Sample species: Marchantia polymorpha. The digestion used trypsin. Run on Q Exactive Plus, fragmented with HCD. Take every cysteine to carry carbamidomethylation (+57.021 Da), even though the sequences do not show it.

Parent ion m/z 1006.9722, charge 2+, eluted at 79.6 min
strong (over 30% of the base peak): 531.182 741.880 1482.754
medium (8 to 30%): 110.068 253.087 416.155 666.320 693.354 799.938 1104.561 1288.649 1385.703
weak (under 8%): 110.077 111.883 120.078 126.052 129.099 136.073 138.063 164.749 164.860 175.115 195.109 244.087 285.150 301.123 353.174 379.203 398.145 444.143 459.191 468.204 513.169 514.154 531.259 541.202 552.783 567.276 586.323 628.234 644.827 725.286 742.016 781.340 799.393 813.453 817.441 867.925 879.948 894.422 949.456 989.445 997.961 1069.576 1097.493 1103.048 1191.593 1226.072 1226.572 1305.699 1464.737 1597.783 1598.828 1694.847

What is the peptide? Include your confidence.
DYHDPPPSPLIDASEFGR [99%]

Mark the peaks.
379.203 y3 | 666.320 y6 | 781.340 y7 | 894.422 y8 | 1104.561 y10 | 552.783 y10++ | 1191.593 y11 | 1288.649 y12 | 644.827 y12++ | 1385.703 y13 | 693.354 y13++ | 1482.754 y14 | 741.880 y14++ | 1597.783 y15 | 799.393 y15++ | 867.925 y16++ | 949.456 y17++ | 416.155 b3 | 531.182 b4 | 628.234 b5 | 725.286 b6 | 1464.737 y14-H2O | 398.145 b3-H2O | 513.169 b4-H2O | 997.961 p-H2O++ | 110.068 immonium H | 120.078 immonium F

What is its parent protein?
Uncharacterized protein (AXG93_3109s1020, A0A176VS93), residues 17 to 34; it is shared, with other genes numbering 1.

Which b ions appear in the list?
b3, b4, b5 and b6.

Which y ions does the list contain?
y3, y6, y7, y8, y10, y11, y12, y13, y14, y15, y16 and y17.

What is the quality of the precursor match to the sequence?
The theoretical m/z is 1006.9711, which gives an error of +1.1 ppm.